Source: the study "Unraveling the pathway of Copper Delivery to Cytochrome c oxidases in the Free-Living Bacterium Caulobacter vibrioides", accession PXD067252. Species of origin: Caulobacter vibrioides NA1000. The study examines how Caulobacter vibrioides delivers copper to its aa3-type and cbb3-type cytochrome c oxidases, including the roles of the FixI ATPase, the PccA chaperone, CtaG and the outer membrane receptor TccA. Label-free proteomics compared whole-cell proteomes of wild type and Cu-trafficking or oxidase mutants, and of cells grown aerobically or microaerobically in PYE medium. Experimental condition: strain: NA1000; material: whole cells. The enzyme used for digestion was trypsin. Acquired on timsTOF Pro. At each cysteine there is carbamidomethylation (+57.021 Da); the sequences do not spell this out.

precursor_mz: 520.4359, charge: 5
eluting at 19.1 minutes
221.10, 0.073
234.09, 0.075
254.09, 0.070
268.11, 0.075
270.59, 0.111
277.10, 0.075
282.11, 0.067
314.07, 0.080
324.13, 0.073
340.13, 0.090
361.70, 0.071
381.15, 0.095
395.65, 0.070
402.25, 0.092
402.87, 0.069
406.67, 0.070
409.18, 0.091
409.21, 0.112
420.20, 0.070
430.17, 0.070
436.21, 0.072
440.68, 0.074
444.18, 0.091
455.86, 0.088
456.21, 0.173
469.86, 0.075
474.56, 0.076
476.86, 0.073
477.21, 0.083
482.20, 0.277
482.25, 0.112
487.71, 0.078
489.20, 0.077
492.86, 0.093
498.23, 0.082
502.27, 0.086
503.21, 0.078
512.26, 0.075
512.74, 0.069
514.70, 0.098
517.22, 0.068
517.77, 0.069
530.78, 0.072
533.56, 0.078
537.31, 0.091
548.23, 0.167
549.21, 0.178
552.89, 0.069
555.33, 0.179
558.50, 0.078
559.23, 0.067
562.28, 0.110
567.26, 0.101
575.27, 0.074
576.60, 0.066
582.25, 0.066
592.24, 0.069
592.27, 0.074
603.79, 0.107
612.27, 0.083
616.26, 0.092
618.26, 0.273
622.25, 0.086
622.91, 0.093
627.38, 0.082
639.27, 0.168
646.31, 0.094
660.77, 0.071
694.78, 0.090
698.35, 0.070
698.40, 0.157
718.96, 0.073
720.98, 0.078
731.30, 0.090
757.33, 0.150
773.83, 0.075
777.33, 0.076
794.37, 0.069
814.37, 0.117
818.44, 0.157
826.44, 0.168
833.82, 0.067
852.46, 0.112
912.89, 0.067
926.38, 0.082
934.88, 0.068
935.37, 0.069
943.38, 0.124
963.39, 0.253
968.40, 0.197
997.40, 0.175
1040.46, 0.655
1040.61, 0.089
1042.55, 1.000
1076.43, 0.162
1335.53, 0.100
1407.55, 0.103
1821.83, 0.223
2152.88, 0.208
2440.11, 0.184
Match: SAASHDAHPHDEHGDAHEAAHGTLK
How sure: 0.90
Theoretical neutral mass: 2597.1392 Da
Precursor mass error: +1.5 ppm
Cleavages seen: 8 of 24
Order not fixed by the main ion series: S1-A2, A3-H8, P9-H10, D11-H13, G14-D15, E18-A20, H21-K25
Explained peaks:
402.87  y12+++
482.25  y9++
517.77  y10++
537.31  y5-H2O
555.33  y5
603.79  y12++
622.25  b7-H2O
777.33  b8
794.37  y15++
826.44  y8
1821.83  y17
2440.11  y23